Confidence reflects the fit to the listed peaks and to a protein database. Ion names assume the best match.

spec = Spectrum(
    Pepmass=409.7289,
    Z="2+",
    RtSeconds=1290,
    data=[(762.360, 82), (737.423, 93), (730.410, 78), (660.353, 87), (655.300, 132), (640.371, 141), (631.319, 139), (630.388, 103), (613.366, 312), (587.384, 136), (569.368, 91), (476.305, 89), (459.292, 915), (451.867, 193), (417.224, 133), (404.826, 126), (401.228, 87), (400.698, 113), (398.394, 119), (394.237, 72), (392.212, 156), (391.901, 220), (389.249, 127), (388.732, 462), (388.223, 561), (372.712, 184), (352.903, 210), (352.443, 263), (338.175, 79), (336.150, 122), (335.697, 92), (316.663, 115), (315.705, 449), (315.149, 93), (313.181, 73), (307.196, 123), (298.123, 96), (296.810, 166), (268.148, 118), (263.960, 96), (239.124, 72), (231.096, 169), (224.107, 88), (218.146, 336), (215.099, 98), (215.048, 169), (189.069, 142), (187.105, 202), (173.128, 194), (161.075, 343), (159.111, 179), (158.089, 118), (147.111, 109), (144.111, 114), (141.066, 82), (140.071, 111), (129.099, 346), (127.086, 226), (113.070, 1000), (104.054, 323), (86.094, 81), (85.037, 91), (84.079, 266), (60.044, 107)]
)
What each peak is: 147.11: y1, 218.15: y2, 459.29: y5, 630.39: y6, 315.71: y6++, 189.07: b2, 613.37: y6-NH3, 372.71: y7-NH3++, 161.08: a2, 84.08: imm K-NH3, 86.09: imm L/I, 104.05: imm M
Leading candidate: GMK[+43.0058]GALAK
Probability correct: 0.90
Mods: carbamylation on K3
Monoisotopic mass: 817.4480 Da
Error: -5.8 ppm
Protein: Cysteine synthase (L484_006184, W9QVD8)

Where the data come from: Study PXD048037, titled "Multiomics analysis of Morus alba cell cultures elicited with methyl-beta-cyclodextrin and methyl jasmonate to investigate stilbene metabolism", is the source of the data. Origin (species): Morus alba. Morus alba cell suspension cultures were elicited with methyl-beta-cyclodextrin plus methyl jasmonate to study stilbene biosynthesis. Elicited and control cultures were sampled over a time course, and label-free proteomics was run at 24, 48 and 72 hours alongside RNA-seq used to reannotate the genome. Experimental condition: material: suspension culture cells; extract: total protein, phenol extraction, tryptic digest. The proteins had been digested by trypsin. Measured on 6550 iFunnel Q-TOF LC/MS (CID).